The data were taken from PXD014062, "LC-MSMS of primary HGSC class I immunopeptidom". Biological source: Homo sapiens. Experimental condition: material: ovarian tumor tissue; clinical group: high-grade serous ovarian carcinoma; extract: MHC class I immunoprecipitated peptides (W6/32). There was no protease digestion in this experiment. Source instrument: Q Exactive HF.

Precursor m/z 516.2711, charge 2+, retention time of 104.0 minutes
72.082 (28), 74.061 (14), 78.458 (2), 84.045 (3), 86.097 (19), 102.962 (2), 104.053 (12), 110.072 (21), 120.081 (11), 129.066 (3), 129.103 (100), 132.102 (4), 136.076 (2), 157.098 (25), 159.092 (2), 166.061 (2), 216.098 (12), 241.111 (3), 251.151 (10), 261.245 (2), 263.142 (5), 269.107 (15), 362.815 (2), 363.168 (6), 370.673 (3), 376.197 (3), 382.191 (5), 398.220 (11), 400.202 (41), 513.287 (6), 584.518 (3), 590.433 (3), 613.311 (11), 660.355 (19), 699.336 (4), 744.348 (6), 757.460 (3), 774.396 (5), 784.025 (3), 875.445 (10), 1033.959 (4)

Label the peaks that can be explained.
  72.082 immonium V
  74.061 immonium T
  86.097 immonium L/I
  104.053 immonium M
  110.072 immonium H
  120.081 immonium F
  129.103 a2
  132.102 y1
  157.098 b2
  216.098 int(TN)
  241.111 int(HM-28)
  251.151 int(IH)
  263.142 y2
  269.107 int(HM)
  363.168 int(TNF)
  376.197 b7-18^2
  382.191 y3-18
  398.220 int(FIH)
  400.202 y3
  513.287 y4
  660.355 y5
  774.396 y6
  875.445 y7

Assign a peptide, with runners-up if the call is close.
  GVTNFIHML 0.99

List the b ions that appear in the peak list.
b2.